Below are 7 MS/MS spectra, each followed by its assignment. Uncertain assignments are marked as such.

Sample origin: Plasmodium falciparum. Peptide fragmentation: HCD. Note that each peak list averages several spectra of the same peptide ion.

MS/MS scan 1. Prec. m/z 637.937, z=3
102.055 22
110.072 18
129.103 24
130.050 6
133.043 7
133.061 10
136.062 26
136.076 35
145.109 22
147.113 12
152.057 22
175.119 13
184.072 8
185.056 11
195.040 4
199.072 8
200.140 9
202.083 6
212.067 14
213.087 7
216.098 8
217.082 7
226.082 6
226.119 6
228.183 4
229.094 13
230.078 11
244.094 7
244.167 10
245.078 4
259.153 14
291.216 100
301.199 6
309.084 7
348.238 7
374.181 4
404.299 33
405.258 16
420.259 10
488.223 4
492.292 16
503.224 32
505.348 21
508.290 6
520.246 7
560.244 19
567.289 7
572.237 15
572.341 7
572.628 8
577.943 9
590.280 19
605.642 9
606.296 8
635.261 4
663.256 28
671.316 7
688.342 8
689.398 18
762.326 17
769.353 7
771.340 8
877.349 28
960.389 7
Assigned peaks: y1 +K(itraq4) = 291.216 | y2 +I = 404.299 | y3 +T = 505.348 | b1 +(itraq4)-N = 259.153 | b3 +ED = 503.224 | b4 +C(cam) = 663.256 | b5 +V = 762.326 | b6 +D = 877.349 | y5-H3PO4 = 689.398 | b7-H2O = 960.389 | a4 = 635.261 | imm(E) = 102.055 | imm(C(cam)) = 133.043 | intact tag = 145.109
Top hit: (itraq4)-NEDC(cam)VDTM(ox)S(ph)DTIK(itraq4)
Reliability: probable, 85%
Runners-up: (itraq4)-NEDC(cam)VDT(ph)M(ox)SDTIK(itraq4) - unlikely, 10%
The site of the modification is ambiguous.
Monoisotopic mass: 1910.7882 Da | Share of listed intensity explained: 40% | Backbone bonds with an ion: 8 of 12

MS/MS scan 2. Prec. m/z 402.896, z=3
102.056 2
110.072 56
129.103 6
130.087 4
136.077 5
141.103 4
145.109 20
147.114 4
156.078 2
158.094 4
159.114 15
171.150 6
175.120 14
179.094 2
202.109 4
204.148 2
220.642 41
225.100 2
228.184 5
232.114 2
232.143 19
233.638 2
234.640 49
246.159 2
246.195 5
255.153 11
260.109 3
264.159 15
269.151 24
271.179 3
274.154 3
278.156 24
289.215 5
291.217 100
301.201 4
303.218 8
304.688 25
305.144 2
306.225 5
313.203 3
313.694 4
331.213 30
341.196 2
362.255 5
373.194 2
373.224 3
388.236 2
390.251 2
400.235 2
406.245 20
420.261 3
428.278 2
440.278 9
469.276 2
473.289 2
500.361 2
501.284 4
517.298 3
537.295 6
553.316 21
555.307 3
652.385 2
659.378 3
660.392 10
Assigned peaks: y1 +K(itraq4) = 291.217 | y2 +D = 406.245 | y3 +F = 553.316 | y4 +V = 652.385 | b1 +(itraq4)-S = 232.143 | b2 +V = 331.213 | b3 2+ +H = 234.640 | b4 +S = 555.307 | b4 2+ = 278.156 | y2-H2O = 388.236 | b2-H2O = 313.203 | b4-H2O = 537.295 | b4-H2O 2+ = 269.151 | a1 = 204.148 | a2 = 303.218 | a3 = 440.278 | internal HS = 225.100 | imm(H) = 110.072 | intact tag = 145.109
Top hit: (itraq4)-SVHSVFDK(itraq4)
Reliability: confident, 99%
Runners-up: none
Monoisotopic mass: 1205.6648 Da | Share of listed intensity explained: 61% | Backbone bonds with an ion: 7 of 7

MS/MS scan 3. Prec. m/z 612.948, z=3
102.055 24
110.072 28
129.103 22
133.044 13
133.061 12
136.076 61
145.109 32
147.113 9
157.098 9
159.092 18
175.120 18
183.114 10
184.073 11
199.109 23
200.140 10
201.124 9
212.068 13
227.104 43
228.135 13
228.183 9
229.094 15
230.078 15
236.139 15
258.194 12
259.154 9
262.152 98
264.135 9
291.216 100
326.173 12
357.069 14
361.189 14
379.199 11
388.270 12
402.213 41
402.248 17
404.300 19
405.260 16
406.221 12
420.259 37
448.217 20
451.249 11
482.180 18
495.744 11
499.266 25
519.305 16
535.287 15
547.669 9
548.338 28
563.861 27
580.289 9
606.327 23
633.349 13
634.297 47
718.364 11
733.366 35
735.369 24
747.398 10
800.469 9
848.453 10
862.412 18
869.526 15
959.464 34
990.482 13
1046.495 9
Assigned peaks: y1 +R = 175.120 | y2 +S = 262.152 | y4 +AD = 448.217 | y5 +W = 634.297 | y6 +V = 733.366 | y7 +E = 862.412 | y8 +P = 959.464 | y9 +S = 1046.495 | b3-H3PO4 = 402.213 | b3-H2O = 482.180 | b4-H3PO4 = 499.266 | prec-H3PO4 3+ = 580.289 | internal PEV = 326.173 | internal PPPS = 379.199 | imm(E) = 102.055 | imm(W) = 159.092 | intact tag = 145.109
Top hit: (itraq4)-STS(ph)PPPSPEVWADSR
Reliability: possible, 60%
Runners-up: (itraq4)-ST(ph)SPPPSPEVWADSR - unlikely, 25%; (itraq4)-S(ph)TSPPPSPEVWADSR - unlikely, 15%
The site of the modification is ambiguous.

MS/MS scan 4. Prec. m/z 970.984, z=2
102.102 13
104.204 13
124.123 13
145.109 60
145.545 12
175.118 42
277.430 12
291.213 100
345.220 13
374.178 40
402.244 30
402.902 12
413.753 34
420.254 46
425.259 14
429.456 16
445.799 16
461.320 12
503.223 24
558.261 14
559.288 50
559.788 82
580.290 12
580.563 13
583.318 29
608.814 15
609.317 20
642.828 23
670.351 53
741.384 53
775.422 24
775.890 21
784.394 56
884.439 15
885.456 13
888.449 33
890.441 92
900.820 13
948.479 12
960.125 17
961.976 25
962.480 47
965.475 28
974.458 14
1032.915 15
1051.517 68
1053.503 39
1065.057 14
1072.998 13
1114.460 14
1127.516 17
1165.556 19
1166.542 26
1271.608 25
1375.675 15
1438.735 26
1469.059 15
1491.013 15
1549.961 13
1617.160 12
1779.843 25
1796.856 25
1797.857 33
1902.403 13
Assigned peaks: y1 +K(itraq4) = 291.213 | y2 +E = 420.254 | y3 +Y = 583.318 | y4 +S = 670.351 | y5 +A = 741.384 | y6 +F = 888.449 | y7 +Y = 1051.517 | y8 +D = 1166.542 | y9 +K(itraq4) = 1438.735 | y10 2+ +E = 784.394 | b2 +(itraq4)-ND = 374.178 | b3 +E = 503.223 | b4 +K(itraq4) = 775.422 | b5 +D = 890.441 | b6 +Y = 1053.503 | b8 +FA = 1271.608 | y2-H2O = 402.244 | prec-H2O 2+ = 961.976 | intact tag = 145.109 | prec-H2O 2+ iso1 = 962.480
Top hit: (itraq4)-NDEK(itraq4)DYFASYEK(itraq4)
Reliability: confident, 99%
Runners-up: none
Monoisotopic mass: 1939.9529 Da | Share of listed intensity explained: 51% | Backbone bonds with an ion: 10 of 11

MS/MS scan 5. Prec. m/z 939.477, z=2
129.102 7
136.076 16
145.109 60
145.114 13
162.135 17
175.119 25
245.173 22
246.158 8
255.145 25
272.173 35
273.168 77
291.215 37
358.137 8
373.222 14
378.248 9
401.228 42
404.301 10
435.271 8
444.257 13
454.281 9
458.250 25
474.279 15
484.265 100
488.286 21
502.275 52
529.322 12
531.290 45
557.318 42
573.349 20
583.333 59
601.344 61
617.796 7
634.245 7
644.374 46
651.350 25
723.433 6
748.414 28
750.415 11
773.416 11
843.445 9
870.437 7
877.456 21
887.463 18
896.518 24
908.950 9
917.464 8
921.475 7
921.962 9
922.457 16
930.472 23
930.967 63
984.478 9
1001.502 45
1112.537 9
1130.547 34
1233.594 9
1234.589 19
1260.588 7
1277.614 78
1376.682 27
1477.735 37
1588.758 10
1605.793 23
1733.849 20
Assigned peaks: y1 +R = 175.119 | y2 +P = 272.173 | y3 +T = 373.222 | y4 +A = 444.257 | y5 +S = 531.290 | y6 +I = 644.374 | y7 +E = 773.416 | y8 +N = 887.463 | y9 +N = 1001.502 | y10 +E = 1130.547 | y11 +F = 1277.614 | y12 +V = 1376.682 | y13 +T = 1477.735 | y14 +Q = 1605.793 | b1 +(itraq4)-Q = 273.168 | b2 +Q = 401.228 | b3 +T = 502.275 | b4 +V = 601.344 | b5 +F = 748.414 | b6 +E = 877.456 | b9 +NNE = 1234.589 | y2-NH3 = 255.145 | y8-NH3 = 870.437 | y9-NH3 = 984.478 | y10-H2O = 1112.537 | y11-NH3 = 1260.588 | b3-H2O = 484.265 | b4-H2O = 583.333 | a1 = 245.173 | a3 = 474.279 | a4 = 573.349 | prec-H2O 2+ = 930.472 | prec-NH3 2+ = 930.967 | internal ENN = 358.137 | intact tag = 145.109
Top hit: (itraq4)-QQTVFENNEISATPR
Reliability: confident, 99%
Runners-up: none
Monoisotopic mass: 1876.9401 Da | Share of listed intensity explained: 74% | Backbone bonds with an ion: 14 of 14

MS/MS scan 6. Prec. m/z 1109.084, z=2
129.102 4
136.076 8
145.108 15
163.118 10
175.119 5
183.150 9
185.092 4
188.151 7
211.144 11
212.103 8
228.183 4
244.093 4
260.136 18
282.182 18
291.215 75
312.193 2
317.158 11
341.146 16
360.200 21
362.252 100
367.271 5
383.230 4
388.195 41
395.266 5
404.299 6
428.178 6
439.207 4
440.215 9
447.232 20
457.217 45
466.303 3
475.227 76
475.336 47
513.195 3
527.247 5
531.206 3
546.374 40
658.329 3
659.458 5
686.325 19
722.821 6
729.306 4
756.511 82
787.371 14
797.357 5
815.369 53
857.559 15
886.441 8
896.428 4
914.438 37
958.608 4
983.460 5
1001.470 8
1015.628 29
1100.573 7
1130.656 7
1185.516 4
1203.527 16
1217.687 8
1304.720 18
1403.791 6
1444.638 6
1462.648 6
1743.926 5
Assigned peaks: y1 +K(itraq4) = 291.215 | y2 +A = 362.252 | y3 +I = 475.336 | y4 +A = 546.374 | y5 +L = 659.458 | y6 +P = 756.511 | y7 +T = 857.559 | y8 +T = 958.608 | y9 +G = 1015.628 | y10 +D = 1130.656 | y11 +S = 1217.687 | y12 +S = 1304.720 | y13 +V = 1403.791 | y16 +PNE = 1743.926 | b4-NH3 = 457.217 | b7-NH3 = 797.357 | b8-NH3 = 896.428 | b9-NH3 = 983.460 | b11-NH3 = 1185.516 | b14-NH3 = 1444.638 | prec-NH3 2+ = 1100.573 | internal PL-CO = 183.150 | internal SP = 185.092 | internal PL = 211.144 | internal PN = 212.103 | internal NE = 244.093 | internal PLA = 282.182 | internal TPL = 312.193 | internal PNE = 341.146 | internal TPLA = 383.230 | internal PLAI = 395.266 | internal SPNE = 428.178 | internal PNEV = 440.215 | internal PLAIA = 466.303 | internal PNEVS = 527.247 | intact tag = 145.108
Top hit: (itraq4)-NGASPNEVSSDGTTPLAIAK(itraq4)
Reliability: confident, 99%
Runners-up: none
Monoisotopic mass: 2216.1528 Da | Share of listed intensity explained: 60% | Backbone bonds with an ion: 14 of 19

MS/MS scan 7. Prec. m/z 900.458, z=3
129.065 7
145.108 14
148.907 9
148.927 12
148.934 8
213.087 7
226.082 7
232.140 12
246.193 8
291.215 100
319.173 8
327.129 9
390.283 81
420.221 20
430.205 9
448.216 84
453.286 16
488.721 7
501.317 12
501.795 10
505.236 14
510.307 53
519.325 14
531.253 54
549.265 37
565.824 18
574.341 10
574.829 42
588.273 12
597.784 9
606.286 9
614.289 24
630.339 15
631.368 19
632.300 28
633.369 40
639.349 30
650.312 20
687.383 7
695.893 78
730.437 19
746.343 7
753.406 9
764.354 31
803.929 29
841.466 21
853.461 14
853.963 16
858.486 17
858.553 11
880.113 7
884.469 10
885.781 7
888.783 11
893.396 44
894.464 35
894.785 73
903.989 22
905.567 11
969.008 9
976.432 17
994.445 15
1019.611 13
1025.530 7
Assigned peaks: y1 +K(itraq4) = 291.215 | y2 +V = 390.283 | y3 +E = 519.325 | y4 +N = 633.369 | y5 +K(itraq4) = 905.567 | y5 2+ = 453.286 | y6 +N = 1019.611 | y6 2+ = 510.307 | y7 2+ +E = 574.829 | y8 2+ +E = 639.349 | y9 2+ +I = 695.893 | y10 2+ +D = 753.406 | y11 2+ +T = 803.929 | y12 2+ +V = 853.461 | y13 2+ +T = 903.989 | y15 2+ +NE = 1025.530 | b1 +(itraq4)-S = 232.140 | b2 +S = 319.173 | b3 +E = 448.216 | b4 +T = 549.265 | b5 +T = 650.312 | b6 +N = 764.354 | b7 +E = 893.396 | b8 +T = 994.445 | y3-H2O = 501.317 | y6-NH3 2+ = 501.795 | y7-H2O 2+ = 565.824 | y8-H2O 2+ = 630.339 | y9-NH3 2+ = 687.383 | b3-H2O = 430.205 | b4-H2O = 531.253 | b5-H2O = 632.300 | b6-H2O = 746.343 | b8-H2O = 976.432 | a3 = 420.221 | prec-NH3 3+ = 894.785 | intact tag = 145.108 | y12 2+ iso1 = 853.963
Top hit: (itraq4)-SSETTNETVTDIEENK(itraq4)NEVK(itraq4)
Reliability: confident, 99%
Runners-up: none
Monoisotopic mass: 2698.3510 Da | Share of listed intensity explained: 78% | Backbone bonds with an ion: 19 of 19 | Taxon: Plasmodium falciparum